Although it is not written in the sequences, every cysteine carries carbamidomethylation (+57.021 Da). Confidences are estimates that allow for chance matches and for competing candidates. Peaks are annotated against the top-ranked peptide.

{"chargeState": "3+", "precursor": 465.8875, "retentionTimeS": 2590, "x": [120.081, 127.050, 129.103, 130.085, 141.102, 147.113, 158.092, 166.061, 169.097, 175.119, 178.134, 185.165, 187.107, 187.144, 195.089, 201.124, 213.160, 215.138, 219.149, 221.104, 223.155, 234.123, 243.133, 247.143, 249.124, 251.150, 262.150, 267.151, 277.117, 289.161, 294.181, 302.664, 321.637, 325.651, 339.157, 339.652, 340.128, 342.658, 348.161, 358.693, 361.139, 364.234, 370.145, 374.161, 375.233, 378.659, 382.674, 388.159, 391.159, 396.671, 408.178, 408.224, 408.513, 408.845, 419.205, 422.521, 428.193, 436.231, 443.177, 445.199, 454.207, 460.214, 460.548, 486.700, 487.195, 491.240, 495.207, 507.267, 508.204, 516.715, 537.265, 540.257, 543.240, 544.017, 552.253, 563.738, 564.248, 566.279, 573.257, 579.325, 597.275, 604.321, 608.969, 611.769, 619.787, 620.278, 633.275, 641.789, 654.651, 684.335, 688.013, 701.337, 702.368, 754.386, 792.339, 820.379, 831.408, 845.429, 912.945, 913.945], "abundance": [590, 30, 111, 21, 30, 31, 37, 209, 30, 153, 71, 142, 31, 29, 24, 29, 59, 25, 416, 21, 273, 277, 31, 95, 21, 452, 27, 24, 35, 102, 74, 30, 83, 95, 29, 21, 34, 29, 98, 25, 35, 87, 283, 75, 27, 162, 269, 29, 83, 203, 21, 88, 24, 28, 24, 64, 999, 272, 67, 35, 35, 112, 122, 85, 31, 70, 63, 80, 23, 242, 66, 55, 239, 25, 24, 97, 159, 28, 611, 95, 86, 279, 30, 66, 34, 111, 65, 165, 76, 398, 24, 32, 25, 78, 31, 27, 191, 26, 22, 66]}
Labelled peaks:
mz,ion
120.081,imm F
158.092,y1-NH3
175.119,y1
223.155,a2
251.150,b2
289.161,y3
302.664,y6 2+
339.652,b5 2+
364.234,b3
388.159,b6-NH3 2+
396.671,b6 2+
419.205,y4-NH3
428.193,y11 3+
436.231,y4
443.177,y8 2+
445.199,b7 2+
460.214,precursor-NH3 3+
460.548,precursor-NH3 3+ M+1
507.267,y5
508.204,y9-NH3 2+
516.715,y9 2+
564.248,y10-H2O 2+
573.257,y10 2+
604.321,y6
633.275,y11-NH3 2+
641.789,y11 2+
701.337,y7-NH3
792.339,b6
Best candidate: LHLFENPAFGGR plus a calcium ion in place of two protons (+37.947 Da), site not determined (0.90)
Protein: Beta-crystallin B3 (CRYBB3, P19141)
Protein positions: 116-127
Observed mass: 1394.641 Da

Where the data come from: The origin of the sample is Bos taurus. The sample: material: lens cortex (laser capture microdissected). Proteolysis was carried out with trypsin. Measured on Q Exactive Plus (HCD).